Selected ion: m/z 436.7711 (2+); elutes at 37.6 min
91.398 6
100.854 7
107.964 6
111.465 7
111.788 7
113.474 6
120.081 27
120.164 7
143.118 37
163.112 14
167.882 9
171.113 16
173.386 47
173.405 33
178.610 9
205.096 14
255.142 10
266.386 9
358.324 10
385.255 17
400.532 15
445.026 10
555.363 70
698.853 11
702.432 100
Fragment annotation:
| m/z | ion |
|---|---|
| 385.26 | y3 +LPR |
| 555.36 | y5 +GL |
| 702.43 | y6 +F |
| 171.11 | b2 +AV |
| 255.14 | y2-NH3 |
| 143.12 | a2 |
| 205.10 | int FG |
| 120.08 | imm(F) |
Candidates:
1) AVFGLLPR (90%)
Calculated monoisotopic mass: 871.5280 Da
Share of listed intensity explained: 58%
Backbone bonds with an ion: 3 of 7
Protein's organism: Ferrimicrobium acidiphilum

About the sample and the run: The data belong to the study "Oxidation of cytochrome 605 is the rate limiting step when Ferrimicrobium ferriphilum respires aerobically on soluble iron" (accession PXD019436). Taxon: Ferrimicrobium acidiphilum DSM 19497. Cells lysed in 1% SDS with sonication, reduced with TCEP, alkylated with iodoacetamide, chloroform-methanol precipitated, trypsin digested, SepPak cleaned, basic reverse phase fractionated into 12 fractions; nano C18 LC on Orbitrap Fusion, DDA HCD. Recorded for this sample: run type: fraction series; strain: DSM 19497; material: cells; fraction: basic reverse phase fraction 03. The enzyme used for digestion was trypsin. The fragmentation method was HCD, and the measurements were made on Orbitrap Fusion.